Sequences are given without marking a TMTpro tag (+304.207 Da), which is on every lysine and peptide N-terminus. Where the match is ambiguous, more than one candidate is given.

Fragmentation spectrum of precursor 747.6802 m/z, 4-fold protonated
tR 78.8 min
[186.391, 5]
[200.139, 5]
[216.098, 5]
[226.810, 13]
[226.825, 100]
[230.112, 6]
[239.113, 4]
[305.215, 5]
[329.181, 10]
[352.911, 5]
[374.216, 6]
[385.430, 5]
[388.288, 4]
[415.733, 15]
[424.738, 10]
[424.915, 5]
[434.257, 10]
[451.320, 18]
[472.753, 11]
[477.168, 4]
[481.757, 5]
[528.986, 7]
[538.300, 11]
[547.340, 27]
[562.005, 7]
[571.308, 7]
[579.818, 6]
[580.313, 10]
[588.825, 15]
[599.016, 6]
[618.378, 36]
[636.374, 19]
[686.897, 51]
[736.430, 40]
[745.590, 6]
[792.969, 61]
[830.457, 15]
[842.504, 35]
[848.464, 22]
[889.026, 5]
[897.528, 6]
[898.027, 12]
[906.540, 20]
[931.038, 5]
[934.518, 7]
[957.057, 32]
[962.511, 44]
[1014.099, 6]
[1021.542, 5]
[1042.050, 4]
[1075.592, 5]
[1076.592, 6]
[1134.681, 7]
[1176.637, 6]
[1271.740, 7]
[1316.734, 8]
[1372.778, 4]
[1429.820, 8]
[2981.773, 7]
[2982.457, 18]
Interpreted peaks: y1 at 451.320 | y3+++ at 226.825 | y7 at 1134.681 | y8 at 1271.740 | y8++ at 636.374 | y9 at 1372.778 | y9++ at 686.897 | y10++ at 736.430 | y11++ at 792.969 | y11+++ at 528.986 | y12++ at 842.504 | y12+++ at 562.005 | y13++ at 906.540 | y14++ at 957.057 | b1 at 434.257 | b2 at 547.340 | b3 at 618.378 | b5 at 848.464 | b6 at 962.511 | b7 at 1075.592 | b8 at 1176.637 | y13-H2O++ at 897.528 | y13-NH3++ at 898.027 | b5-H2O at 830.457 | a6 at 934.518 | internal TN at 216.098 | internal TQ at 230.112 | internal TH at 239.113 | internal TNI at 329.181 | cleaved tag at 305.215 | b7 13C at 1076.592
ID: ELAETNITQVIVTHEVEVARK
Match confidence: near certain
Next best: -
Modifications: only the fixed ones | Theoretical neutral mass: 2986.6948 Da | Share of listed intensity explained: 74% | Backbone bonds with an ion: 15 of 20 | Order not shown by the fragments: E4-T5, E15-V18, A19-R20

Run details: Peptides were generated by digestion with trypsin. MS instrument: Orbitrap Fusion Lumos.